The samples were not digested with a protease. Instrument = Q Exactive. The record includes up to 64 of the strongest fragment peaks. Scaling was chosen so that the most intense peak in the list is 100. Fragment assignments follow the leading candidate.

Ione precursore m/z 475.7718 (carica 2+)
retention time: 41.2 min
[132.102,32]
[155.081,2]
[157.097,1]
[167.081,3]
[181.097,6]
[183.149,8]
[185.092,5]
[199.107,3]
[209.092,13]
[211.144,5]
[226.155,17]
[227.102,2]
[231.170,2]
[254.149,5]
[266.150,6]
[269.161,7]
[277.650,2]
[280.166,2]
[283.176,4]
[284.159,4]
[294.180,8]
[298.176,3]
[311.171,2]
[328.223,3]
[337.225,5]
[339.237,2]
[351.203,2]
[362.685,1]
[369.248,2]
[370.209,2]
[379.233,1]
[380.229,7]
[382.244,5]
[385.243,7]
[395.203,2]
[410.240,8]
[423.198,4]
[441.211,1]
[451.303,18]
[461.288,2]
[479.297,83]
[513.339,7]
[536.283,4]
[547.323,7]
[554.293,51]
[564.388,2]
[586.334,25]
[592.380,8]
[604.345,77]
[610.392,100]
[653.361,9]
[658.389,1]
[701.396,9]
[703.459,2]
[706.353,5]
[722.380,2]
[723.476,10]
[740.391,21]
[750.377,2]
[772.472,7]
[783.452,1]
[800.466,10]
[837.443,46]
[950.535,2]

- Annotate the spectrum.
  132.102 [y1] | 183.149 [a2] | 211.144 [b2] | 266.150 [internal-PSV-18] | 269.161 [y2] | 277.650 [y5(2+)] | 280.166 [b3-18] | 284.159 [internal-PSV] | 298.176 [b3] | 370.209 [y3] | 379.233 [b4-18] | 423.198 [internal-PSTH] | 536.283 [y5-18] | 554.293 [y5] | 653.361 [y6] | 722.380 [y7-18] | 740.391 [y7] | 837.443 [y8] | 950.535 [parent]

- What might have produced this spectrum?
  1. LPSVPSTHL - very likely, 90%

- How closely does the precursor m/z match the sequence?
  The calculated m/z is 475.7689, so the error is +6.1 ppm.

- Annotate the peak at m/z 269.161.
  The peak at m/z 269.161 is the ion y2, which here means the last 2 residues (HL), charge 1+.

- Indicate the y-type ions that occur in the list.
  y1, y2, y3, y5, y6, y7 and y8.